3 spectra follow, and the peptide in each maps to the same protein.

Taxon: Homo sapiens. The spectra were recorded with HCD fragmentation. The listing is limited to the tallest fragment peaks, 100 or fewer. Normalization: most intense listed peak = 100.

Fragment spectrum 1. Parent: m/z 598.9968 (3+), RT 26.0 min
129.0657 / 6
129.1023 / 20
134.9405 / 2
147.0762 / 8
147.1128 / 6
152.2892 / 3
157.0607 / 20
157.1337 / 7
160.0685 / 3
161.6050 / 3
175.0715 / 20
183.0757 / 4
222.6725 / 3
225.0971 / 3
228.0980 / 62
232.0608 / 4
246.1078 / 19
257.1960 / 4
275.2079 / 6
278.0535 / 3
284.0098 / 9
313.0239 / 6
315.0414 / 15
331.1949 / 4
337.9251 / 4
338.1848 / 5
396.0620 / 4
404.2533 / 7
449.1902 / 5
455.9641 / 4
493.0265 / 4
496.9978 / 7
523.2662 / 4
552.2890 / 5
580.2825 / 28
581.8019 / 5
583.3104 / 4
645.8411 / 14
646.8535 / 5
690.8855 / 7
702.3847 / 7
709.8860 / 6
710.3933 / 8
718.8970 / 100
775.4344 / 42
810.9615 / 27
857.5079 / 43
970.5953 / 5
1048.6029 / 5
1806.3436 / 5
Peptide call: SSALGGQSHLPIKDEKK (high)
Explained peaks: 129.1023 = y1-H2O; 147.0762 = a2; 147.1128 = y1; 157.0607 = b2-H2O; 175.0715 = b2; 225.0971 = int SH; 228.0980 = b3-H2O; 246.1078 = b3; 257.1960 = y2-H2O; 275.2079 = y2; 338.1848 = int SHL; 404.2533 = y3; 583.3104 = int PIKDE; 709.8860 = y13-H2O++; 710.3933 = y13-H2O++ 13C; 718.8970 = y13++; 775.4344 = y14++; 810.9615 = y15++; 857.5079 = y7; 970.5953 = y8

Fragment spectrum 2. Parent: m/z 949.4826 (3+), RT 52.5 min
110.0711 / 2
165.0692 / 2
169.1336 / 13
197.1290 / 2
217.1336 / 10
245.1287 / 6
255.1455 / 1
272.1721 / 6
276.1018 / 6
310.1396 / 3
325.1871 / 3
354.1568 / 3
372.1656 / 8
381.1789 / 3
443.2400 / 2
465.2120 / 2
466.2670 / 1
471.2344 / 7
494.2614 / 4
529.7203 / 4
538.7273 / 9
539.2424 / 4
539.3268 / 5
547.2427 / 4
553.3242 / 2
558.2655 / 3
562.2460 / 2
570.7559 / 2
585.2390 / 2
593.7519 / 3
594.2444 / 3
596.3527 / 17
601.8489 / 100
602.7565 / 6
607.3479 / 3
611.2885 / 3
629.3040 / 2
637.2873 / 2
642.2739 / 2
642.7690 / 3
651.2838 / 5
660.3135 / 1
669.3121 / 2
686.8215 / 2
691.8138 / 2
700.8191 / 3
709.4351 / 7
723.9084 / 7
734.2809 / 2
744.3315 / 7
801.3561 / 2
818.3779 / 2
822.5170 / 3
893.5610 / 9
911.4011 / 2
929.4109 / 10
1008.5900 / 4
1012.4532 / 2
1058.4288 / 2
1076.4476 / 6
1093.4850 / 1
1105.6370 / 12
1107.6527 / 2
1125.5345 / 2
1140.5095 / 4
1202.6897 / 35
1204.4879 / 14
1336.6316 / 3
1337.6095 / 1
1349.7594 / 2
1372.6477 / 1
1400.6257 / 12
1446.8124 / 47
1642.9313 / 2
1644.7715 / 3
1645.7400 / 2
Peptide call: SFHVSADGQM(+15.99)QPVPFPPDALIGPGIPR (high)
Explained peaks: 110.0711 = imm. H; 169.1336 = int PV-CO; 197.1290 = int PV; 217.1336 = int PF-CO; 245.1287 = int PF; 255.1455 = y2-NH3; 272.1721 = y2; 276.1018 = int QM(+15.99); 310.1396 = int PPD; 325.1871 = int QPV; 354.1568 = b3-H2O; 372.1656 = b3; 381.1789 = int PPDA; 443.2400 = a4; 465.2120 = b9++; 471.2344 = b4; 494.2614 = int PPDAL; 529.7203 = b10-H2O++; 538.7273 = b10++; 539.3268 = y5; 553.3242 = y11++; 558.2655 = b5; 593.7519 = b11-H2O++; 594.2444 = b11-NH3++; 596.3527 = y6; 601.8489 = y12++; 602.7565 = b11++; 607.3479 = int PPDALI; 611.2885 = b6-H2O; 629.3040 = b6; 642.2739 = b12-H2O++; 642.7690 = b12-NH3++; 651.2838 = b12++; 691.8138 = b13-H2O++; 700.8191 = b13++; 709.4351 = y7; 723.9084 = y14++; 744.3315 = b7; 801.3561 = b8; 822.5170 = y8; 893.5610 = y9; 911.4011 = b9-H2O; 929.4109 = b9; 1008.5900 = y10; 1012.4532 = b10-CH4SO; 1058.4288 = b10-H2O; 1076.4476 = b10; 1105.6370 = y11; 1140.5095 = b11-CH4SO; 1202.6897 = y12; 1336.6316 = b13-CH4SO; 1349.7594 = y13; 1400.6257 = b13; 1446.8124 = y14; 1642.9313 = y16

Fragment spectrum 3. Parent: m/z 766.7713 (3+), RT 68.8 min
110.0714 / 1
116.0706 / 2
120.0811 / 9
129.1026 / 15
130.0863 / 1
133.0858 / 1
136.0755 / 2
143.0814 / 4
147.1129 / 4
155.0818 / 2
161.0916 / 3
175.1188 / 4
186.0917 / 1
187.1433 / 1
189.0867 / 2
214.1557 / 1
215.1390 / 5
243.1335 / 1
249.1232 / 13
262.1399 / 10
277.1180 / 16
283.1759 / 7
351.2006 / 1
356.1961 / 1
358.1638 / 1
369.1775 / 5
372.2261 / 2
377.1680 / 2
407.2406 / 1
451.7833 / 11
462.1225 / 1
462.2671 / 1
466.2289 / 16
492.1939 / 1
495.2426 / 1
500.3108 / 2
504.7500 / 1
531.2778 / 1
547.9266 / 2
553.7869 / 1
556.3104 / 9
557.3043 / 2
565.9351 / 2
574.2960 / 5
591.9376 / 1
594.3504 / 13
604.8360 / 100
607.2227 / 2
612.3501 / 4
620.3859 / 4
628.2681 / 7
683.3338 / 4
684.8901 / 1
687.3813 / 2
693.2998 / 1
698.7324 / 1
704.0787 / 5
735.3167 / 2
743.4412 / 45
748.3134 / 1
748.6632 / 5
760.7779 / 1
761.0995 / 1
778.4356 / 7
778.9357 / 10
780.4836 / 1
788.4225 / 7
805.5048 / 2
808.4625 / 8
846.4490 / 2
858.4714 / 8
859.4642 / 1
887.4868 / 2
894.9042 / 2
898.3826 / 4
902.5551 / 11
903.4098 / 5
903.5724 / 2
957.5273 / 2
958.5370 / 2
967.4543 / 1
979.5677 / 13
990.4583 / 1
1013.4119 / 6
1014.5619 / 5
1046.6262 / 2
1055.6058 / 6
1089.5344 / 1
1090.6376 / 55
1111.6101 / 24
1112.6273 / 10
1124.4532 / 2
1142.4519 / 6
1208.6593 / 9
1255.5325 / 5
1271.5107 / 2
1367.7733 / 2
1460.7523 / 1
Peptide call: STPGLRPVPGKPPGVDPLASSLR (high)
Explained peaks: 155.0818 = int PG; 161.0916 = a2; 175.1188 = y1; 189.0867 = b2; 283.1759 = int PGK; 351.2006 = int PVPG; 369.1775 = int PGVD; 372.2261 = y7++; 462.2671 = y4; 466.2289 = int PPGVD; 556.3104 = y11++; 594.3504 = b12++; 604.8360 = y12++; 612.3501 = b6; 620.3859 = int PGLRPV; 704.0787 = y21+++; 743.4412 = y7; 760.7779 = precursor-H2O+++; 761.0995 = precursor-NH3+++; 778.4356 = b16++; 778.9357 = b16++ 13C; 808.4625 = b8; 858.4714 = y8; 957.5273 = y9; 1014.5619 = y10; 1055.6058 = y21++; 1090.6376 = b11; 1111.6101 = y11; 1208.6593 = y12

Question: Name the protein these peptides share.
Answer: Transducin-like enhancer protein 4 (TLE4, Q04727).

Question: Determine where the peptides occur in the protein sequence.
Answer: SSALGGQSHLPIKDEKK (173-189), STPGLRPVPGKPPGVDPLASSLR (339-361), SFHVSADGQMQPVPFPPDALIGPGIPR (450-476).

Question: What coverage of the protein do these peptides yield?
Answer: They cover 67 of 773 residues (9%).